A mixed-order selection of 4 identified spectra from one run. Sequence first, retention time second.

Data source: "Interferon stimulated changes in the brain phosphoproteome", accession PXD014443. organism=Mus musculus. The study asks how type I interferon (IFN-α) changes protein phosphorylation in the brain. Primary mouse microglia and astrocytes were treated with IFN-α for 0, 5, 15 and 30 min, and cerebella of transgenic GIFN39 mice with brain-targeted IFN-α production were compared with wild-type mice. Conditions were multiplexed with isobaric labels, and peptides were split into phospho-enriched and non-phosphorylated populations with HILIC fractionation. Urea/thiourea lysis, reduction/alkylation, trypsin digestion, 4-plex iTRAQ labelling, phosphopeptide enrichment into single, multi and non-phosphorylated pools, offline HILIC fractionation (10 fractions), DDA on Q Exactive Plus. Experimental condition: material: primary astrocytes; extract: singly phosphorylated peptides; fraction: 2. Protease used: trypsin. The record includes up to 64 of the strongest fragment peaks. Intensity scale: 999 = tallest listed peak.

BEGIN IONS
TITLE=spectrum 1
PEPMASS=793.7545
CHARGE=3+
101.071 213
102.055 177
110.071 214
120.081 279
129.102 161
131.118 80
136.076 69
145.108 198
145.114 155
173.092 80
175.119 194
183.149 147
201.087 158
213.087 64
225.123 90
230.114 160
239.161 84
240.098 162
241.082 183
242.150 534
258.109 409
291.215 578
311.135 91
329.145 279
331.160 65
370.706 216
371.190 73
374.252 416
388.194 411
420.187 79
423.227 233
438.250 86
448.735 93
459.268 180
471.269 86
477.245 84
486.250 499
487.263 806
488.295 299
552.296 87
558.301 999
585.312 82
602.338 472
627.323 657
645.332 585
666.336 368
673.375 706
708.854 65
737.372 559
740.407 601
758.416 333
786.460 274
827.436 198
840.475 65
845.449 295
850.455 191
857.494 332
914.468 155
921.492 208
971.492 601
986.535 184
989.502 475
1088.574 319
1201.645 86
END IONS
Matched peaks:
291.215 y1 +K[iTRAQ4plex]
438.250 y2 +M[Oxidation]
552.296 y3 +N
666.336 y4 +N
737.372 y5 +A
850.455 y6 +L
921.492 y7 +A
388.194 b2 +[iTRAQ4plex]-DQ
487.263 b3 +V
558.301 b4 +A
645.332 b5 +S
758.416 b6 +L
845.449 b7 +S
989.502 b9 +SG
1088.574 b10 +V
1201.645 b11 +I
374.252 y2-CH4SO
488.295 y3-CH4SO
602.338 y4-CH4SO
673.375 y5-CH4SO
786.460 y6-CH4SO
857.494 y7-CH4SO
986.535 y8-CH4SO
627.323 b5-H2O
740.407 b6-H2O
827.436 b7-H2O
914.468 b8-H2O
971.492 b9-H2O
459.268 a3
173.092 internal-EA-CO
201.087 internal-EA
230.114 internal-QE-CO
240.098 internal-QE-H2O
242.150 internal-IQ
258.109 internal-QE
311.135 internal-QEA-H2O
329.145 internal-QEA
331.160 internal-SSGV
371.190 internal-IQE
101.071 imm(Q)
102.055 imm(E)
145.108 cleaved tag
First choice: [iTRAQ4plex]-DQVASLSSGVIQEALANNM[Oxidation]K[iTRAQ4plex] (confidence 0.99)
Retention time: 139.9 min

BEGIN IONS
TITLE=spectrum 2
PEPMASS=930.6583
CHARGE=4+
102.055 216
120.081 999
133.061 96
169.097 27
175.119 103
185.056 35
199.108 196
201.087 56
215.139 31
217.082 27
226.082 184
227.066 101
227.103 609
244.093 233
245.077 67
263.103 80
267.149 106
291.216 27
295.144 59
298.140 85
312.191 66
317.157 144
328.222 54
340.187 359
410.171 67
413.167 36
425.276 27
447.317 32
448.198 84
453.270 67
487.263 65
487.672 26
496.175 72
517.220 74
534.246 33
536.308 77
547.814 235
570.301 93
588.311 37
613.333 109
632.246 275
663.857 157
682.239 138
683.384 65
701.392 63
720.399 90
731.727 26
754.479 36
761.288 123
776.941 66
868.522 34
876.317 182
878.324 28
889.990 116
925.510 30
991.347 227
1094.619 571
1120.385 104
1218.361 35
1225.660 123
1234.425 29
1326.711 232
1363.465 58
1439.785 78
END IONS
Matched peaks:
175.119 y1 +R
447.317 y2 +K[iTRAQ4plex]
754.479 y5 +LGH
868.522 y6 +N
1094.619 y8 +PE
547.814 y8²⁺
1225.660 y9 +M
613.333 y9²⁺
1326.711 y10 +T
663.857 y10²⁺
1439.785 y11 +I
720.399 y11²⁺
776.941 y12²⁺ +I
889.990 y14²⁺ +PE
925.510 y15²⁺ +A
317.157 b2 +[iTRAQ4plex]-GD
448.198 b3 +M
1218.361 b9
517.220 b4-H3PO4
632.246 b5-H3PO4
761.288 b6-H3PO4
876.317 b7-H3PO4
991.347 b8-H3PO4
1120.385 b9-H3PO4
1234.425 b10-H3PO4
1363.465 b11-H3PO4
169.097 internal-AP
199.108 internal-PE-CO
215.139 internal-IT
217.082 internal-DE-CO
226.082 internal-EN-H2O
227.066 internal-DE-H2O
227.103 internal-PE
244.093 internal-EN
245.077 internal-DE
263.103 internal-FD
267.149 internal-FF-CO
295.144 internal-FF
298.140 internal-APE
328.222 internal-IIT
340.187 internal-PEI
410.171 internal-FFD
413.167 internal-DAPE
453.270 internal-PEII
102.055 imm(E)
120.081 imm(F)
First choice: [iTRAQ4plex]-GDMS[Phospho]DEDDENEFFDAPEIITMPENLGHK[iTRAQ4plex]R (confidence 0.99)
Retention time: 158.7 min

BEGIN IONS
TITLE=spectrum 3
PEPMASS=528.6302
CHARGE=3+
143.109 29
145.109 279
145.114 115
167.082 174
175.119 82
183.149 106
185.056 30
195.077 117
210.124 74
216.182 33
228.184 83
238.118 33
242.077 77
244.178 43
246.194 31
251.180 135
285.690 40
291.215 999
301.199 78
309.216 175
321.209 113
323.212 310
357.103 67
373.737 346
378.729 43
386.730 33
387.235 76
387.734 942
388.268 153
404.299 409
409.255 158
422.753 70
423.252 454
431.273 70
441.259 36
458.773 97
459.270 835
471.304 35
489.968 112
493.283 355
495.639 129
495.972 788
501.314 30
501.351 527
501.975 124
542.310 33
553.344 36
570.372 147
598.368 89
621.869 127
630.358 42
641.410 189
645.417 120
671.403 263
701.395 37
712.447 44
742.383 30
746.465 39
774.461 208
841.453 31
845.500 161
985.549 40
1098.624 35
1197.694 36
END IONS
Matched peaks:
291.215 y1 +K[iTRAQ4plex]
404.299 y2 +L
501.351 y3 +P
251.180 y3²⁺
244.178 b1 +[iTRAQ4plex]-V
645.417 b3 +K[iTRAQ4plex]E
323.212 b3²⁺
774.461 b4 +E
387.734 b4²⁺
845.500 b5 +A
423.252 b5²⁺
458.773 b6²⁺ +A
570.372 y4-H3PO4
285.690 y4-H3PO4²⁺
641.410 y5-H3PO4
321.209 y5-H3PO4²⁺
712.447 y6-H3PO4
621.869 y9-H3PO4²⁺
378.729 b4-H2O²⁺
985.549 b7-H3PO4
493.283 b7-H3PO4²⁺
216.182 a1
746.465 a4
495.972 prec-H3PO4³⁺
145.109 cleaved tag
First choice: [iTRAQ4plex]-VK[iTRAQ4plex]EEAAS[Phospho]PLK[iTRAQ4plex] (confidence 0.99)
Retention time: 60.0 min

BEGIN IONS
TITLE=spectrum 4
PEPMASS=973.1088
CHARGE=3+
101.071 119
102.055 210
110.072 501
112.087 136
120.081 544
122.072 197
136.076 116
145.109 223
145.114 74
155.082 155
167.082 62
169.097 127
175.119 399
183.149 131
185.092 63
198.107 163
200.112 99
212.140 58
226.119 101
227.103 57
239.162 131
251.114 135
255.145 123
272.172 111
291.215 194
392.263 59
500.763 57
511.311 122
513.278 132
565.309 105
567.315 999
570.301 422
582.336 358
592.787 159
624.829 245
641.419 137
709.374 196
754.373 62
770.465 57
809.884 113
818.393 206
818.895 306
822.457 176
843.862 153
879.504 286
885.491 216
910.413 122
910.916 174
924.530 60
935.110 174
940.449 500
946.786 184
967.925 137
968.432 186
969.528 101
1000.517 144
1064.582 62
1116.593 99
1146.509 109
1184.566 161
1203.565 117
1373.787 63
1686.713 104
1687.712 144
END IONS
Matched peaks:
175.119 y1 +R
272.172 y2 +P
513.278 y5 +PSG
570.301 y6 +G
567.315 y10²⁺
624.829 y11²⁺ +D
818.393 y14²⁺ +EEE
641.419 b4
770.465 b5 +E
885.491 b6 +D
1000.517 b7 +D
500.763 b7²⁺
255.145 y2-NH3
709.374 y7-NH3
822.457 y8-NH3
969.528 y9-NH3
1116.593 y10-NH3
809.884 y14-NH3²⁺
910.413 y16-H3PO4²⁺
967.925 y17-H3PO4²⁺
1146.509 y20-H3PO4²⁺
511.311 b3-NH3
1184.566 b9-H3PO4
592.787 b9-H3PO4²⁺
1686.713 b13-H3PO4
843.862 b13-H3PO4²⁺
940.449 prec-H3PO4³⁺
155.082 internal-GP
167.082 internal-PS-H2O
185.092 internal-PS
102.055 imm(E)
112.087 imm(R-NH3)
120.081 imm(F)
145.109 cleaved tag
818.895 y14²⁺ 13C
910.916 y16-H3PO4²⁺ 13C
968.432 y17-H3PO4²⁺ 13C
1687.712 b13-H3PO4 13C
First choice: [iTRAQ4plex]-RNLLEDDS[Phospho]DEEEDFFLRGPSGPR (confidence 0.99)
Retention time: 133.4 min